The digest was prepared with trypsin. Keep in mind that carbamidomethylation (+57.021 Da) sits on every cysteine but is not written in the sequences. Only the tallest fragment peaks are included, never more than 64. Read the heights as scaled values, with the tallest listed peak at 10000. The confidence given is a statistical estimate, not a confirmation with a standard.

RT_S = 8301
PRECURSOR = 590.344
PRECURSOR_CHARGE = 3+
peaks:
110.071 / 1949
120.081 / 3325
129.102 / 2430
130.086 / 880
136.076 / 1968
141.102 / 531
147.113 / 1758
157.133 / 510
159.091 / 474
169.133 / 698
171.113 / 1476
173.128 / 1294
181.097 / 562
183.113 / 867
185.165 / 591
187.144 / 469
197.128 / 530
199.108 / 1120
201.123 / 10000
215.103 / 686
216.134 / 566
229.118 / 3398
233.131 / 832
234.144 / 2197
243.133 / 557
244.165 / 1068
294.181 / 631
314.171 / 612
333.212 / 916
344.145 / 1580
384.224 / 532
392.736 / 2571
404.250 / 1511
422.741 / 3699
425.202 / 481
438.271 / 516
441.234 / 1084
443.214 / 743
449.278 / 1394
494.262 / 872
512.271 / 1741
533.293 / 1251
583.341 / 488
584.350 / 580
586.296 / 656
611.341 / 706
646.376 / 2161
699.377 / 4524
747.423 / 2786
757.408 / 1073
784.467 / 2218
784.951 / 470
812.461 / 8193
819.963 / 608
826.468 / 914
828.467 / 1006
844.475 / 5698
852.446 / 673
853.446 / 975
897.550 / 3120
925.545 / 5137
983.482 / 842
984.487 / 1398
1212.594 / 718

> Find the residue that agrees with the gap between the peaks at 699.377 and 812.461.
gap=113.084; residue=leucine or isoleucine (L/I); residue mass=113.084

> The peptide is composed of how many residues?
The peptide has 16 residues.

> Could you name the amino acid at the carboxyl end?
K = lysine.

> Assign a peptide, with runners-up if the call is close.
ISNIRDLLPTLEAVSK
Confidence: 0.99

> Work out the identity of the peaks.
y1 147.113; y2 234.144; y3 333.212; y4 404.250; y5 533.293; y6 646.376; y7 747.423; y8 844.475; y8^2 422.741; y14^2 784.951; y15^2 828.467; b2 201.123; b5 584.350; b6 699.377; b7 812.461; b8 925.545; y1-H2O 129.102; y1-NH3 130.086; y2-H2O 216.134; y8-H2O 826.468; y15-NH3^2 819.963; b2-H2O 183.113; a2 173.128; a7 784.467; a8 897.550; internal AV 171.113; internal PT-H2O 181.097; internal PT 199.108; internal DL 229.118; internal LE 243.133; internal LEA 314.171; internal PTLE 441.234; internal PTLEA 512.271; internal PTLEAV 611.341